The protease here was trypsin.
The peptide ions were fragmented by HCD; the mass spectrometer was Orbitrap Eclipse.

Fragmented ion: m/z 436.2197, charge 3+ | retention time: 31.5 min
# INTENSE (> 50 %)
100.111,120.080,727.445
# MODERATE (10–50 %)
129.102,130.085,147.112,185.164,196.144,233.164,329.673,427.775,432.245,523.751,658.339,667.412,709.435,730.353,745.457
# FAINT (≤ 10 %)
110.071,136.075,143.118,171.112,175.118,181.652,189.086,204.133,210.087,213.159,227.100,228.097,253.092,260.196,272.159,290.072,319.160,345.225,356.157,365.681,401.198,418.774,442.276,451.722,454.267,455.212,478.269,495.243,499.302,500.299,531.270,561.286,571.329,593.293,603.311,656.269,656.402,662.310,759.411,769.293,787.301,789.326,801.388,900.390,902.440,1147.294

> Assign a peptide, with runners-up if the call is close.
1) FLGSTAHDSMLK [99%]

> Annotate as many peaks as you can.
110.071 is imm. H, 120.080 is imm. F, 129.102 is y1-H2O, 130.085 is y1-NH3, 147.112 is y1, 233.164 is a2, 260.196 is y2, 365.681 is y6^2+, 401.198 is y7^2+, 451.722 is y8^2+, 478.269 is y4, 495.243 is y9^2+, 523.751 is y10^2+, 593.293 is y5, 730.353 is y6, 801.388 is y7, 902.440 is y8

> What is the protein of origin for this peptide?
WD repeat-containing protein 55 (WDR55, O80775), residues 276 to 287; number of other genes with the same peptide: 1.

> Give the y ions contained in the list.
y1, y2, y4, y5, y6, y7, y8, y9 and y10.

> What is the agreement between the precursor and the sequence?
theoretical_mz=436.2202; error=-1.1 ppm.

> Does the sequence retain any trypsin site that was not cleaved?
None present.